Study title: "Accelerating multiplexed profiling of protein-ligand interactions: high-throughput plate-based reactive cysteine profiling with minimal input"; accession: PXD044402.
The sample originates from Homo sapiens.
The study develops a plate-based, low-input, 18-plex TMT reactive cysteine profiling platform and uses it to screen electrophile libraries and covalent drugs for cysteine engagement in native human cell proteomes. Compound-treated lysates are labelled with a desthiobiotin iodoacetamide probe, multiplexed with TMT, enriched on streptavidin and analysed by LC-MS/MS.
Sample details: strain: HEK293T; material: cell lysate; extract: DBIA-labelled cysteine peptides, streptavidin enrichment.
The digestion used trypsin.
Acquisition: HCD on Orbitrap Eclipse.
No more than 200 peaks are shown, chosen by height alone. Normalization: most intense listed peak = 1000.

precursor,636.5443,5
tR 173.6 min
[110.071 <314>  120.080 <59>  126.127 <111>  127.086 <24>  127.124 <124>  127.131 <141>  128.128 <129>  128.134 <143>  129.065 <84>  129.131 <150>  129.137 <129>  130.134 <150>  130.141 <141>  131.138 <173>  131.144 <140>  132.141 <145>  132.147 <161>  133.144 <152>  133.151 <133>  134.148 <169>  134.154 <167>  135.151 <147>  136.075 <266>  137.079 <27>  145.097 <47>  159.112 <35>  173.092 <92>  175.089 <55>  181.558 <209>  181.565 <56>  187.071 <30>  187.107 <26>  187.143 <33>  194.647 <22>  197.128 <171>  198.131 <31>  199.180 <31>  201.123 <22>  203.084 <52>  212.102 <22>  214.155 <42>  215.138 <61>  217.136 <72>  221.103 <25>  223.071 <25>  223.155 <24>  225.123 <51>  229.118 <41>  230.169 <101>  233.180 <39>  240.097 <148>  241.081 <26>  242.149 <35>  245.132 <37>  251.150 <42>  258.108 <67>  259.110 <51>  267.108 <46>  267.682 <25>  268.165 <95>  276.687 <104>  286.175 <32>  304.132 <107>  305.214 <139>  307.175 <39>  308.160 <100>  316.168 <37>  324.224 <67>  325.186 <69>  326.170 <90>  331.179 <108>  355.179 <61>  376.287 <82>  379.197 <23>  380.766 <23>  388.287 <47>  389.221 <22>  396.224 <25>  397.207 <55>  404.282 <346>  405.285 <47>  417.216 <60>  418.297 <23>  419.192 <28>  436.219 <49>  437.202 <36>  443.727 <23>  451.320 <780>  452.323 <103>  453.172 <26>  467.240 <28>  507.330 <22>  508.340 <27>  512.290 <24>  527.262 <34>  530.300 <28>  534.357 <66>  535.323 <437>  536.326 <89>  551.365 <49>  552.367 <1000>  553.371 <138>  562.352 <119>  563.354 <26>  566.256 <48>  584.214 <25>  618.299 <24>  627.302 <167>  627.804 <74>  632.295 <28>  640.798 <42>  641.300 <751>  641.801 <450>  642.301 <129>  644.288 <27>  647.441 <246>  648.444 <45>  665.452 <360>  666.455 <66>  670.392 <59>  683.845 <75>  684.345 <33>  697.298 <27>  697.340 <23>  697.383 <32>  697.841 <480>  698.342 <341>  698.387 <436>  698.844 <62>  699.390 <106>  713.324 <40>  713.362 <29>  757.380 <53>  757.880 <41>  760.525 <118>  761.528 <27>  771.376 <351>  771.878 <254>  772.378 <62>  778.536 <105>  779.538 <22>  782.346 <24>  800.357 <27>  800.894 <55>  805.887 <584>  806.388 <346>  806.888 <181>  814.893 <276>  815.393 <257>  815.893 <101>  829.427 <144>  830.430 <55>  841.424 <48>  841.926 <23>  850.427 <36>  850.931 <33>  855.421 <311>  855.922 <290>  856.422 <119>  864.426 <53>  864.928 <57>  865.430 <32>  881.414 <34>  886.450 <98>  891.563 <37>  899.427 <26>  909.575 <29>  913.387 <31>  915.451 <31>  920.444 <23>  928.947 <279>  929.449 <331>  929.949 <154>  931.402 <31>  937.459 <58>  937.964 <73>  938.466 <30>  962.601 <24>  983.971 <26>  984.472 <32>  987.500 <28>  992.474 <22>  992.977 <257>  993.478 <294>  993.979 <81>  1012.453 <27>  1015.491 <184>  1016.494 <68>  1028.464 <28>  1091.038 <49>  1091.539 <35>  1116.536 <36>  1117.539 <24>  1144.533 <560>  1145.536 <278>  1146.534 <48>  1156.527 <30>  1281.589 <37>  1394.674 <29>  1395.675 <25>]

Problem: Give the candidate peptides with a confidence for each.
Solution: {"(+304.21)-VMYMGEEHLFSVEQITAMLLTK(+304.21)": 0.99}

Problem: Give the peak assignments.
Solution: 110.071 immonium H, 120.080 immonium F, 126.127 tag reporter, 127.124 tag reporter, 127.131 tag reporter, 128.128 tag reporter, 128.134 tag reporter, 129.131 tag reporter, 129.137 tag reporter, 130.134 tag reporter, 130.141 tag reporter, 131.138 tag reporter, 131.144 tag reporter, 132.141 tag reporter, 132.147 tag reporter, 133.144 tag reporter, 133.151 tag reporter, 134.148 tag reporter, 134.154 tag reporter, 135.151 tag reporter, 136.075 immonium Y, 137.079 immonium Y iso1, 145.097 internal TA-CO, 159.112 internal SV-CO, 173.092 internal TA, 175.089 internal AM-CO, 187.071 internal GE, 187.107 internal SV, 187.143 internal IT-CO, 197.128 internal IT-H2O, 198.131 internal IT-H2O iso1, 201.123 internal VE-CO, 203.084 internal AM, 214.155 internal QI-CO, 215.138 internal IT, 217.136 internal ML-CO, 223.155 internal HL-CO, 229.118 internal VE, 240.097 internal EQ-H2O, 242.149 internal QI, 245.132 internal ML, 251.150 internal HL, 258.108 internal EQ, 267.108 internal EH, 267.682 y2-H2O 2+, 268.165 internal ITA-H2O, 276.687 y2 2+, 286.175 internal ITA, 304.132 internal TAM, 305.214 intact tag, 316.168 internal AML, 324.224 y3-H2O 2+, 376.287 a1, 380.766 y4-H2O 2+, 404.282 b1, 405.285 b1 iso1, 417.216 internal ITAM, 451.320 y1, 452.323 y1 iso1, 453.172 internal GEEH, 507.330 a2, 527.262 internal EHLF, 534.357 y2-H2O, 535.323 b2, 536.326 b2 iso1, 552.367 y2, 553.371 y2 iso1, 632.295 b8-H2O 2+, 641.300 b8 2+, 641.801 b8 2+ iso1, 642.301 b8 2+ iso2, 647.441 y3-H2O, 648.444 y3-H2O iso1, 665.452 y3, 666.455 y3 iso1, 670.392 a3, 697.841 b9 2+, 698.342 b9 2+ iso1, 698.387 b3, 698.844 b9 2+ iso2, 699.390 b3 iso1, 760.525 y4-H2O, 761.528 y4-H2O iso1, 771.376 b10 2+, 771.878 b10 2+ iso1, 772.378 b10 2+ iso2, 778.536 y4, 779.538 y4 iso1, 805.887 b11-H2O 2+, 806.388 b11-H2O 2+ iso1, 806.888 b11-H2O 2+ iso2, 814.893 b11 2+, 815.393 b11 2+ iso1, 815.893 b11 2+ iso2, 829.427 b4, 830.430 b4 iso1, 855.421 b12-H2O 2+, 855.922 b12-H2O 2+ iso1, 856.422 b12-H2O 2+ iso2, 864.426 b12 2+, 864.928 b12 2+ iso1, 865.430 b12 2+ iso2, 886.450 b5, 891.563 y5-H2O, 909.575 y5, 928.947 b13 2+, 929.449 b13 2+ iso1, 929.949 b13 2+ iso2, 962.601 y6-H2O, 983.971 b14-H2O 2+, 984.472 b14-H2O 2+ iso1, 987.500 a6, 992.977 b14 2+, 993.478 b14 2+ iso1, 993.979 b14 2+ iso2, 1015.491 b6, 1016.494 b6 iso1, 1091.038 b16-H2O 2+, 1091.539 b16-H2O 2+ iso1, 1116.536 a7, 1117.539 a7 iso1, 1144.533 b7, 1145.536 b7 iso1, 1146.534 b7 iso2, 1281.589 b8, 1394.674 b9, 1395.675 b9 iso1

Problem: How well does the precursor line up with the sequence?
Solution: The computed m/z is 636.5427; the error is therefore +2.4 ppm.